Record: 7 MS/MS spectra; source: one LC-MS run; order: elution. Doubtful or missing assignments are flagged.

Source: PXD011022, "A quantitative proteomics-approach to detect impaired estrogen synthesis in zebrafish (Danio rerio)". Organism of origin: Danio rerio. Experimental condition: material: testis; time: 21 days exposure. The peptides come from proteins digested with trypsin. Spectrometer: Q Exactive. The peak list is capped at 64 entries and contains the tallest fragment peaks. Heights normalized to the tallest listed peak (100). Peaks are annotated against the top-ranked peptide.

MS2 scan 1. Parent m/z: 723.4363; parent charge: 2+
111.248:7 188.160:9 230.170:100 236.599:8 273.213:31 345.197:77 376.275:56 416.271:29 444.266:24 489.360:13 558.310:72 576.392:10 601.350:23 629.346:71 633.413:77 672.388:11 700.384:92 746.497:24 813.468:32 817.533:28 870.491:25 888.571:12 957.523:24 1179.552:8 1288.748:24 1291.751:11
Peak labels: y1 376.275, y2 489.360, y3 576.392, y4 633.413, y5 746.497, y6 817.533, y7 888.571, b1 345.197, b2 444.266, b3 558.310, b4 629.346, b5 700.384, b6 813.468, b7 870.491, b8 957.523, a2 416.271, a4 601.350, a5 672.388, cleaved tag 230.170
Likeliest peptide: [+229.1629]-DVNAAIGSIK[+229.1629]
Estimated confidence: 99%
Monoisotopic mass: 1444.8655 Da
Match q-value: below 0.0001

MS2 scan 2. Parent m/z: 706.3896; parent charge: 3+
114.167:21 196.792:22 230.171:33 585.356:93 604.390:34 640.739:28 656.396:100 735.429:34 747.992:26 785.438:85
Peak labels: y3 604.390, y4 735.429, b3 585.356, b4 656.396, b5 785.438, cleaved tag 230.171
Likeliest peptide: [+229.1629]-QQVAEQQLVEMEVK[+229.1629]
Estimated confidence: 90%
Monoisotopic mass: 2116.1604 Da
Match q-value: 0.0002

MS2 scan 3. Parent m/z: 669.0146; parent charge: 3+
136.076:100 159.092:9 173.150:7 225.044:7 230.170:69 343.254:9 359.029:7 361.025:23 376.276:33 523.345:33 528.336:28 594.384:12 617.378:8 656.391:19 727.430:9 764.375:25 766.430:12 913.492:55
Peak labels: y1 376.276, y2 523.345, y3 594.384, y5 766.430, b1 343.254, b3 528.336, b4 656.391, b5 727.430, b7 913.492, immonium Y 136.076, cleaved tag 230.170
Likeliest peptide: [+229.1629]-LANQAADYYGDAFK[+229.1629]
Estimated confidence: 99%
Monoisotopic mass: 2004.0358 Da
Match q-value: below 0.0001

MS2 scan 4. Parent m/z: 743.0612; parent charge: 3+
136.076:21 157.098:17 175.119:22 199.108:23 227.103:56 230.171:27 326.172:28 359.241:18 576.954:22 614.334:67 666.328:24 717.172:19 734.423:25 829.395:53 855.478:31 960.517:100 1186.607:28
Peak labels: y1 175.119, y3 359.241, y6 734.423, y8 960.517, y10 1186.607, b4 614.334, b6 855.478, int(PT) 199.108, int(PE) 227.103, int(PEV) 326.172, cleaved tag 230.171
Likeliest peptide: [+229.1629]-GPTEQLVSPEPEVFEIAR
Estimated confidence: 90%
Monoisotopic mass: 2226.1735 Da
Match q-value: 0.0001

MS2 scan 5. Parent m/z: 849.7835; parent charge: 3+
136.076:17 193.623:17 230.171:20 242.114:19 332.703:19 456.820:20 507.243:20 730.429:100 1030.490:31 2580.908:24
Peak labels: y5 730.429, b8 1030.490, immonium Y 136.076, cleaved tag 230.171
Likeliest peptide: [+229.1629]-SPEEGAETPVYLAMLPEGAK[+229.1629]
Estimated confidence: 60%

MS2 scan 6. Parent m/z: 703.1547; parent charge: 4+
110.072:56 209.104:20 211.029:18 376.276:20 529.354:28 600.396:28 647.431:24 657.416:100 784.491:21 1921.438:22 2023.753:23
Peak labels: y1 376.276, y4 647.431, y5 784.491, b3 529.354, b4 600.396, b5 657.416, int(AH) 209.104, immonium H 110.072
Likeliest peptide: [+229.1629]-ISVAGVTSANVEYLAHAIHAVTK[+229.1629]
Estimated confidence: 90%
Monoisotopic mass: 2808.5904 Da
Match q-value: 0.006

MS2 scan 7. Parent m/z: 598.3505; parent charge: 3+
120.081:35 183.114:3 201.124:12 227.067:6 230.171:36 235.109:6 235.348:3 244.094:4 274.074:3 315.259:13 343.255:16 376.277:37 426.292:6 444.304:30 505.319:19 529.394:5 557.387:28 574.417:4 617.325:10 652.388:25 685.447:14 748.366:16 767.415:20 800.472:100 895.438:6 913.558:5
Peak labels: y1 376.277, y2 505.319, y3 652.388, y4 767.415, b1 343.255, b2 444.304, b3 557.387, b4 685.447, b5 800.472, b6 913.558, b2-H2O 426.292, a1 315.259, a3 529.394, int(QD) 244.094, immonium F 120.081, cleaved tag 230.171
Likeliest peptide: [+229.1629]-ITLQDILDFEK[+229.1629]
Estimated confidence: 99%
Monoisotopic mass: 1792.0388 Da
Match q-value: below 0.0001